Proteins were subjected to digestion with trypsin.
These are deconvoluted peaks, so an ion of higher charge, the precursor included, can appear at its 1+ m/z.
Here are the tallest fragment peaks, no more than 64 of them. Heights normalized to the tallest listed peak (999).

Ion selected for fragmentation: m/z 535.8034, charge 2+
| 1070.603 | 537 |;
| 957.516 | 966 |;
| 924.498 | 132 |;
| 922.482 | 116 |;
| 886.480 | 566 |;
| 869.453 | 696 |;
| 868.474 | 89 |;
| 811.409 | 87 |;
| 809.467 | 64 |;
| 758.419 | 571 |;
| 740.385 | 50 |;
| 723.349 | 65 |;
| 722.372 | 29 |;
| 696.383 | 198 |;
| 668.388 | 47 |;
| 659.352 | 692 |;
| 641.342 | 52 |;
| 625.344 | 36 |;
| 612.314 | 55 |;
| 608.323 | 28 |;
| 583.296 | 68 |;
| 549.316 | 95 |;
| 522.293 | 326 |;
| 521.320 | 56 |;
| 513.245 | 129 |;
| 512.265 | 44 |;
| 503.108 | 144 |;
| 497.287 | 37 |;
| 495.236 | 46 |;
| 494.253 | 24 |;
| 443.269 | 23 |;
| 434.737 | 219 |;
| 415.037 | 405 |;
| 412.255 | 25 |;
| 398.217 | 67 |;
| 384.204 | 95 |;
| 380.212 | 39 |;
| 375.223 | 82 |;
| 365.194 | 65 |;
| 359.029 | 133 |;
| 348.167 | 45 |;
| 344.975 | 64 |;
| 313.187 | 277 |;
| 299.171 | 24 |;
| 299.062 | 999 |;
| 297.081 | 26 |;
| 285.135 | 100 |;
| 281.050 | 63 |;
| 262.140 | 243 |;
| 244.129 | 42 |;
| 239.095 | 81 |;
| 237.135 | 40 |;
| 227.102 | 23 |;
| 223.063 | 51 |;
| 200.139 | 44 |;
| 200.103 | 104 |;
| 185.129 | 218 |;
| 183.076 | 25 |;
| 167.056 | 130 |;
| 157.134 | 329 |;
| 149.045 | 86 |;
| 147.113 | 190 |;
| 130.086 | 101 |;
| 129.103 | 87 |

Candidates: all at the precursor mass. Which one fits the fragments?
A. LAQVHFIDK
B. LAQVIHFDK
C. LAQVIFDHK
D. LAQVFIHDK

A
Matching the b and y ions to the spectrum gives 15 for A, 11 for B, 9 for C and 11 for D.

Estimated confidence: 99%
Fragment annotation: y1 at 147.113; y2 at 262.140; y3 at 375.223; y4 at 522.293; y5 at 659.352; y6 at 758.419; y7 at 886.480; y8 at 957.516; b2 at 185.129; b3 at 313.187; b4 at 412.255; b5 at 549.316; b6 at 696.383; b7 at 809.467; b8 at 924.498; y1-H2O at 129.103; y1-NH3 at 130.086; y2-H2O at 244.129; y5-H2O at 641.342; y7-H2O at 868.474; y7-NH3 at 869.453; y7-H2O²⁺ at 434.737; a2 at 157.134; a5 at 521.320; a6 at 668.388; p at 1070.603; AQ internal at 200.103; VH internal at 237.135; HF internal at 285.135; AQV internal at 299.171; QVH internal at 365.194; VHF internal at 384.204; HFI internal at 398.217; VHFI internal at 497.287; QVHF internal at 512.265; HFID internal at 513.245